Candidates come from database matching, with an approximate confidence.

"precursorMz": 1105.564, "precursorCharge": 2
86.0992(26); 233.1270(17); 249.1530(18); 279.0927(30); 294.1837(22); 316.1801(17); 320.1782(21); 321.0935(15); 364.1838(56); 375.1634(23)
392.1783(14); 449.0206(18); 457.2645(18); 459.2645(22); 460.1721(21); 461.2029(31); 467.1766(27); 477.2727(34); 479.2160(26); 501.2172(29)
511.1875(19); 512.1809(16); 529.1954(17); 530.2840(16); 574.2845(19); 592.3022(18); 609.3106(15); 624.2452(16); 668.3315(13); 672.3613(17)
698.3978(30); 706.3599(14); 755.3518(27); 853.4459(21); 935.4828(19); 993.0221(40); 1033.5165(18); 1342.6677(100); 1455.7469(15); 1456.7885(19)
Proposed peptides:
1. YDLSYLIPYNGNVAAVFYK [0.90]
PTMs: none; Formula: C107H152N22O29; Theoretical neutral mass: 2209.1096 Da; Matched intensity: 40%; Bonds covered: 6 of 18; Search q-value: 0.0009; Species: Apis mellifera; Measured neutral mass: 2209.113 Da; Stretches of unproven order: Y1-D2, Y5-L6, P8-V13, A14-K19
Peak labels: b2 at 279.0927, a3 at 364.1838, internal-PYN at 375.1634, b3 at 392.1783, b4-H2O at 461.2029, internal-LSYL at 477.2727, b4 at 479.2160, y6 at 698.3978, b6 at 755.3518, y12 at 1342.6677, y13 at 1455.7469

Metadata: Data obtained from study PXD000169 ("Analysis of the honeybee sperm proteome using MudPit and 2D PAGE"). In terms of species, the sample is from Apis mellifera. Digestion: trypsin.